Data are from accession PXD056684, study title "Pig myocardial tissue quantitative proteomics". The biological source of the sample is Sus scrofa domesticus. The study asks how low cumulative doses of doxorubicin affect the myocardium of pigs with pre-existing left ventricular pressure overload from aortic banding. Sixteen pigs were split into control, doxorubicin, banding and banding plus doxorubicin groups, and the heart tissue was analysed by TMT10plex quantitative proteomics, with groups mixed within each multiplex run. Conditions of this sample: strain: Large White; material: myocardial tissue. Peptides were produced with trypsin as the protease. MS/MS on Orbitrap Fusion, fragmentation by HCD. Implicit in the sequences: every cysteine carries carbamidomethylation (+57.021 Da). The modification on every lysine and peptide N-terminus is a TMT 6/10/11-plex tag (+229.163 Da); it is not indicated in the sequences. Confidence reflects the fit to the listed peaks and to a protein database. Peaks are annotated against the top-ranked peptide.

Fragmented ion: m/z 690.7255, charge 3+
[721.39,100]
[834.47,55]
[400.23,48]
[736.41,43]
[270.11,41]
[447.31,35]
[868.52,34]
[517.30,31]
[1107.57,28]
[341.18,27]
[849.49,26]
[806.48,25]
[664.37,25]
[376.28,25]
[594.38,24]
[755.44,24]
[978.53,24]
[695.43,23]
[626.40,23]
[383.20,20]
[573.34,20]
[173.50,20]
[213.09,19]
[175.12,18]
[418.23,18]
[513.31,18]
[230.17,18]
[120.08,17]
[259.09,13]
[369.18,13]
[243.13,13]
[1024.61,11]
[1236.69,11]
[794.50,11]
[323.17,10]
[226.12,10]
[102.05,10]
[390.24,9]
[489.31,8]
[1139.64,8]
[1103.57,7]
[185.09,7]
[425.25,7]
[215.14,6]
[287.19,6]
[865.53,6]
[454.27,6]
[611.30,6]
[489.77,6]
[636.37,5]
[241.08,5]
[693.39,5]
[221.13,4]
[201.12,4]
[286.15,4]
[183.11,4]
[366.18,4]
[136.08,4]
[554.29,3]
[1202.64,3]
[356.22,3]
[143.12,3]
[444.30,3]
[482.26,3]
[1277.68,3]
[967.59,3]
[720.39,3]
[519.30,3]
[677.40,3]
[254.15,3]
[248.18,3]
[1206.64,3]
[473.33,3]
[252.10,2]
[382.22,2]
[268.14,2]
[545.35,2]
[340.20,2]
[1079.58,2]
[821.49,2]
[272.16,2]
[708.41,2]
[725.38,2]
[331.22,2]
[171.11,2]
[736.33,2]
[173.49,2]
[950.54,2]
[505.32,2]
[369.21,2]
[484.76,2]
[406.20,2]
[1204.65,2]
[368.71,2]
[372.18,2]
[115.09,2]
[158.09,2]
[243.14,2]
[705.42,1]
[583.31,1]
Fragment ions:
| m/z | ion |
|---|---|
| 102.05 | imm(E) |
| 120.08 | imm(F) |
| 143.12 | int GI-CO |
| 158.09 | y1-NH3 |
| 171.11 | int GI |
| 175.12 | y1 |
| 185.09 | int PD-CO |
| 213.09 | int PD |
| 215.14 | int LE-CO |
| 226.12 | int PQ |
| 230.17 | tag ion |
| 243.13 | int LE |
| 270.11 | int PDG |
| 286.15 | y2-NH3 |
| 287.19 | b1 |
| 356.22 | int LEL |
| 369.18 | int PDGV |
| 382.22 | y3-H2O |
| 383.20 | y3-NH3 |
| 390.24 | a2 |
| 400.23 | y3 |
| 418.23 | b2 |
| 482.26 | int PDGVL |
| 489.31 | a3 |
| 513.31 | y4 |
| 517.30 | b3 |
| 611.30 | int PDGVLE |
| 626.40 | y5 |
| 636.37 | a4 |
| 664.37 | b4 |
| 693.39 | a5 |
| 721.39 | b5 |
| 755.44 | y6 |
| 806.48 | a6 |
| 834.47 | b6 |
| 868.52 | y7 |
| 967.59 | y8 |
| 1024.61 | y9 |
| 1103.57 | b9 |
| 1139.64 | y10 |
| 1202.64 | b10 |
| 1236.69 | y11 |
Proposed sequence: GMVFGIPDGVLELIPQR
Conf.: 99%
Modified residues: only the fixed ones
Chemical formula: C92[13C]4H157N22[15N]O25S
Mass error: +0.0 ppm
Explained intensity: 61%
Backbone bonds with an ion: 15 of 16
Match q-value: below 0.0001
Residues whose order the peaks leave open: P15-Q16